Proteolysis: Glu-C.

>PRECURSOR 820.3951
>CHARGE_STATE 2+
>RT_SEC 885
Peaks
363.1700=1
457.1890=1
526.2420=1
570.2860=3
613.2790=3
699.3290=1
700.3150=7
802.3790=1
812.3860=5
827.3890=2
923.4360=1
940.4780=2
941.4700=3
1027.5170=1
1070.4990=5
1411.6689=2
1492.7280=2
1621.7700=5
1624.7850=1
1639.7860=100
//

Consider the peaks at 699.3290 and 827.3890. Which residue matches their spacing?
The step is 128.0600; glutamine (Q) has residue mass 128.0586 and matches it.

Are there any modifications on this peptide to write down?
No modification to report.

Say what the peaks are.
{"y4+": 526.2420, "b5+": 570.2860, "y5+": 613.2790, "b6+": 699.3290, "y6+": 700.3150, "b7+": 827.3890, "b8-NH3+": 923.4360, "b8+": 940.4780, "y8+": 941.4700, "b9+": 1027.5170, "y9+": 1070.4990, "y12+": 1411.6689, "b13+": 1492.7280, "precursor+": 1639.7860}

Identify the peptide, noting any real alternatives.
IDNNIEQISSYKSE
How sure: 0.99